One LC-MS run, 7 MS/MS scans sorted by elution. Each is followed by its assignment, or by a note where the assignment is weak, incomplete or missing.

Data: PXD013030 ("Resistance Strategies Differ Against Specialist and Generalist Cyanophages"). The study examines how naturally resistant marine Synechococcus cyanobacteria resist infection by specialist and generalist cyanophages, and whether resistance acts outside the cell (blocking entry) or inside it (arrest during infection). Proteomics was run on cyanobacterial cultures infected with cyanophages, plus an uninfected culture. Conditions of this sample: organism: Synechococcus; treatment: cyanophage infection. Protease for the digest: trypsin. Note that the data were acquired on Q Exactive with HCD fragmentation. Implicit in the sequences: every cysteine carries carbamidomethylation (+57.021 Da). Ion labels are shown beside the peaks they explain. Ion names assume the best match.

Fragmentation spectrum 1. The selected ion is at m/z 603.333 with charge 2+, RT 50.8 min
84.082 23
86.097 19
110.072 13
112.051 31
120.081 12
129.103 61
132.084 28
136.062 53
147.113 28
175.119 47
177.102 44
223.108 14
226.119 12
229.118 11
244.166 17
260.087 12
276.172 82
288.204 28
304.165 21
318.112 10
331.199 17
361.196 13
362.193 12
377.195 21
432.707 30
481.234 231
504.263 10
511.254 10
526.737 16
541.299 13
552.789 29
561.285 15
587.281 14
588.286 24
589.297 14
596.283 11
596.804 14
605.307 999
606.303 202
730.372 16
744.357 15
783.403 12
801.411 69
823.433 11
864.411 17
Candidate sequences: not identified

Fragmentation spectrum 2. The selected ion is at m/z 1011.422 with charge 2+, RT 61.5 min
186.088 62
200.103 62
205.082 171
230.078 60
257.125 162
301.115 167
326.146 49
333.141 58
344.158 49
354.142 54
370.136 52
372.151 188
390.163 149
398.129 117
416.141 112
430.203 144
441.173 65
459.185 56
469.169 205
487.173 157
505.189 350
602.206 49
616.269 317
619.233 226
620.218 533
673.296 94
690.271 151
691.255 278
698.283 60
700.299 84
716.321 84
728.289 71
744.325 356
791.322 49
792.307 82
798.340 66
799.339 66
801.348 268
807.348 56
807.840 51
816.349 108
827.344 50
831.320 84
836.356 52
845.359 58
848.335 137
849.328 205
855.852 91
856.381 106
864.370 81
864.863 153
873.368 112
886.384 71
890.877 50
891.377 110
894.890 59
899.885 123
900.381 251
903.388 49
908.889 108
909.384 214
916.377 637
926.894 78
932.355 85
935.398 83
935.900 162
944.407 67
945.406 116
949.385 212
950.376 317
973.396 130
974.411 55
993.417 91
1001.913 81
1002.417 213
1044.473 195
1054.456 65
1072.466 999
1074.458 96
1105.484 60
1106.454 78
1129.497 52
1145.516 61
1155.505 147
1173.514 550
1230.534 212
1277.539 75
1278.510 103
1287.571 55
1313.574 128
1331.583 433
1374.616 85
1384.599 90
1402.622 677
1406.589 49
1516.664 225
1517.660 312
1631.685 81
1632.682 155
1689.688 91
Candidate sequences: none found

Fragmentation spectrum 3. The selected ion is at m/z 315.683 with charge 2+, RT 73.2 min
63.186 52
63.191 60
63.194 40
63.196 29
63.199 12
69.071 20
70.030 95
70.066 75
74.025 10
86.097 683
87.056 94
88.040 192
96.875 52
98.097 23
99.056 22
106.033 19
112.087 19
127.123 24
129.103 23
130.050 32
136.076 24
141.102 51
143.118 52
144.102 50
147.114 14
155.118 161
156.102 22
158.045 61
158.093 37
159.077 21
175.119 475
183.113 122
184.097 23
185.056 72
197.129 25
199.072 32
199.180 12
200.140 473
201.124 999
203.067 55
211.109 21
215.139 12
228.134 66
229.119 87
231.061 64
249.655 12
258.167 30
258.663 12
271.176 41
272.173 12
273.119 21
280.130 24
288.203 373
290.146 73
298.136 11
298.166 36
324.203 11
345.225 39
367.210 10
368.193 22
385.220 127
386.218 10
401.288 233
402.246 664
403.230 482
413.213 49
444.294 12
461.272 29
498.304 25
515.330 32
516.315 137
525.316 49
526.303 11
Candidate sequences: none found

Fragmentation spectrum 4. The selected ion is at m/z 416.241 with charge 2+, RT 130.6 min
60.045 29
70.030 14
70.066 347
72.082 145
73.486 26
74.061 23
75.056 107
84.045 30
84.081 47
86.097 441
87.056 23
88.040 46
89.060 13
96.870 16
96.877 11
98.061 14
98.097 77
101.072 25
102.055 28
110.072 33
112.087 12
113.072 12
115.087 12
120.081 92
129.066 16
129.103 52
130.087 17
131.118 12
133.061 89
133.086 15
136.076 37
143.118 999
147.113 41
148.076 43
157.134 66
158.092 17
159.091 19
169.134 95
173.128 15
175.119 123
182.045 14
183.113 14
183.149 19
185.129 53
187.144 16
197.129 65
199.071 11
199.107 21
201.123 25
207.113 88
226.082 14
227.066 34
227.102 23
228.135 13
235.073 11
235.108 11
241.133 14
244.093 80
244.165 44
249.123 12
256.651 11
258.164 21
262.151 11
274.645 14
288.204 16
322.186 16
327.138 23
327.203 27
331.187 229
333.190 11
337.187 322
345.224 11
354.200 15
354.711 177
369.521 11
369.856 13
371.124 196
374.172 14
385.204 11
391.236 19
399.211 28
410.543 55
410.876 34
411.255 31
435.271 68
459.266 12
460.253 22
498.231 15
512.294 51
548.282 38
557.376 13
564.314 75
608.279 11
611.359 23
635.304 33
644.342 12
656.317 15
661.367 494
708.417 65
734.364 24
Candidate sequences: unidentified

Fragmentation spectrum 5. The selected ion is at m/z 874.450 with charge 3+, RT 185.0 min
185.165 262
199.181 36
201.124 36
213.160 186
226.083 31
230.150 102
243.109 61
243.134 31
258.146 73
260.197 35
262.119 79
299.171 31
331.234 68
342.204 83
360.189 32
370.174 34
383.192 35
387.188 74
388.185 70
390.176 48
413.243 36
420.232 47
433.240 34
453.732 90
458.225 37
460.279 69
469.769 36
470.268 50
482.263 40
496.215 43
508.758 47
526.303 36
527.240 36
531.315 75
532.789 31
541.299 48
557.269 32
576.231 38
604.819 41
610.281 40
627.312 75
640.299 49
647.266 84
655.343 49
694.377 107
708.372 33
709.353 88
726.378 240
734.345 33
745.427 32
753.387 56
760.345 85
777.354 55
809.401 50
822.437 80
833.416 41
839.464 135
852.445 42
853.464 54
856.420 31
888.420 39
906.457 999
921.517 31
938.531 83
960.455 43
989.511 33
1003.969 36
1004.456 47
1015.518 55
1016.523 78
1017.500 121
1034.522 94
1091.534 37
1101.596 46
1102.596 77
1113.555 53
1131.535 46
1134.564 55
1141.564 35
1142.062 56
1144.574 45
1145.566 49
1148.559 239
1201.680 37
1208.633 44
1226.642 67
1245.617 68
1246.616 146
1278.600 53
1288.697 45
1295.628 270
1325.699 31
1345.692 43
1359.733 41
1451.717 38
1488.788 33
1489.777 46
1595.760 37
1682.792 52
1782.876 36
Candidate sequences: no peptide assigned
A peptide near this m/z would explain some peaks: VIEAGANAIVSGSGVFNQPDYAEAIK/3 at m/z 874.11, with 213.160 (b2); 260.197 (y2); 331.234 (y3); 342.204 (b3); 413.243 (b4); 460.279 (y4); 531.315 (y5); 541.299 (b6); 655.343 (b7); 694.377 (y6); 726.378 (b8); 809.401 (y7); 839.464 (b9); 906.457 (y8); 938.531 (b10); 1034.522 (y9); 1148.559 (y10); 1226.642 (b14); 1295.628 (y11); 1325.699 (b15); 1451.717 (y13); 1595.760 (y15); 1682.792 (y16)

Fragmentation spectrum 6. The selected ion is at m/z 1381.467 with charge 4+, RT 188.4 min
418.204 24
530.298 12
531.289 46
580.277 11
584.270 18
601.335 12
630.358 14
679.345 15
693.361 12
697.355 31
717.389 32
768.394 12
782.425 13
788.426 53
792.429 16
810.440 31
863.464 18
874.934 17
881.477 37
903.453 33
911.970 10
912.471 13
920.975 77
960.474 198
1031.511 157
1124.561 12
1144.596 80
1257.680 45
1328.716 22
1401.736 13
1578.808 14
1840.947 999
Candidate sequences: no peptide assigned

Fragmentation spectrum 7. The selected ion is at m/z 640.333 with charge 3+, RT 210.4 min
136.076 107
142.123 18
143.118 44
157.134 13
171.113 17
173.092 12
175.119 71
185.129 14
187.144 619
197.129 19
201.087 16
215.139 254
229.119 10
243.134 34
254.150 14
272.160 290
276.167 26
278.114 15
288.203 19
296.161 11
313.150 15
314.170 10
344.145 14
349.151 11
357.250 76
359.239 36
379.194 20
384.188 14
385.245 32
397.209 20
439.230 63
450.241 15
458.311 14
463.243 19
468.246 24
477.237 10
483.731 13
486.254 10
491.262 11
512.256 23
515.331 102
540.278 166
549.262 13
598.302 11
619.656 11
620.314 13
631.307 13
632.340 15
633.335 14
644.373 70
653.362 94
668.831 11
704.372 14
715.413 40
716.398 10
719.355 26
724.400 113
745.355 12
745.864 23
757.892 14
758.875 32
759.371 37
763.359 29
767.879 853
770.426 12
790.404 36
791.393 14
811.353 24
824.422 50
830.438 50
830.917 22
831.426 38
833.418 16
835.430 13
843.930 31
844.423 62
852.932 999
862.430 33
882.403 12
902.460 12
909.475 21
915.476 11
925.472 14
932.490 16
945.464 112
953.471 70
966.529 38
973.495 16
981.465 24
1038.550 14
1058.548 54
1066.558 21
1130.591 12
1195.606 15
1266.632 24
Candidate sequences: unidentified